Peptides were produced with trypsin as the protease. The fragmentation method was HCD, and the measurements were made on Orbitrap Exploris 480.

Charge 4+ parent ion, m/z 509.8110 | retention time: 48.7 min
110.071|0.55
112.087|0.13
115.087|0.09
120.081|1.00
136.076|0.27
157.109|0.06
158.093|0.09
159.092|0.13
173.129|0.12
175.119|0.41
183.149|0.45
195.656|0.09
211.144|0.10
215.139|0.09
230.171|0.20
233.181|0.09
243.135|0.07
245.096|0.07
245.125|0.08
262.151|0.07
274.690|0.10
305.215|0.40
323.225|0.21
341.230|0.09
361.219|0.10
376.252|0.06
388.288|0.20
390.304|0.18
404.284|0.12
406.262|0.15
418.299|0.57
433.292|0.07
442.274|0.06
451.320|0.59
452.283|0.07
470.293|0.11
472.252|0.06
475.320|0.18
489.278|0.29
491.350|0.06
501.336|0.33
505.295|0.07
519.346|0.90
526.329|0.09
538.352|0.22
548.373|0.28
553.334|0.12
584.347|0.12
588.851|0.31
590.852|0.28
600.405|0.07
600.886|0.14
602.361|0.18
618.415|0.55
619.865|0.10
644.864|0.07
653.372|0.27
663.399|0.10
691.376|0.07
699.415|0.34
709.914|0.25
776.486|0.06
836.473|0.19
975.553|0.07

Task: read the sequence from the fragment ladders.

The precursor at m/z 509.8110 with charge 4+ has a neutral mass of 2035.215 Da.

Beginning at water plus a proton (19.018), read the y ions from the C-terminus:
y1 175.119: +156.101 = R
y2 262.151: +87.032 = S
y3 361.219: +99.068 = V
y4 489.278: +128.059 = Q
y5 602.361: +113.083 = L/I
y6 699.415: +97.054 = P
y7 836.473: +137.058 = H
Beyond the last y ion, up to the whole peptide (MH+): 1199.75 = an open gap

b series, N-terminal residue first, counted from a proton (1.007):
b1 418.299: +417.292 = L/I with the terminal +304.21
b2 519.346: +101.047 = T
b3 618.415: +99.069 = V

b 618.415 plus y 836.473 differs from the neutral mass plus two protons by 582.34 = an open gap

These steps get as far as [TMTpro]-LTV[582.34]HPLQVSR, leaving the gaps open. Mass does not tell L from I, so L stands for either.

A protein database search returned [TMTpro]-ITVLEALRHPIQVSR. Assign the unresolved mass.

582.34 = LEALR (calculated 582.349)
Whole peptide: calculated 2035.223 Da, measured 2035.215.

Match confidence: 99%
Fragment ions:
b2 519.346
b1 418.299
b3 618.415
imm H 110.071
int(PI-CO) 183.149
y1 175.119
tag ion 305.215
y6 699.415
b2-H2O 501.336
y10^2 588.851
y4 489.278
y11^2 653.372
y12^2 709.914
y7 836.473
y5 602.361
a1 390.304
b8^2 600.886
imm R-NH3 112.087
y9^2 553.334
y5-H2O 584.347
y3 361.219
int(PI) 211.144
int(LE-CO) 215.139
y1-NH3 158.093
int(ALR) 341.230
y2-NH3 245.125
int(LE) 243.135
y11-NH3^2 644.864
y2 262.151
b3-H2O 600.405
y8-NH3 975.553
a2 491.350
y4-NH3 472.252
y1-H2O 157.109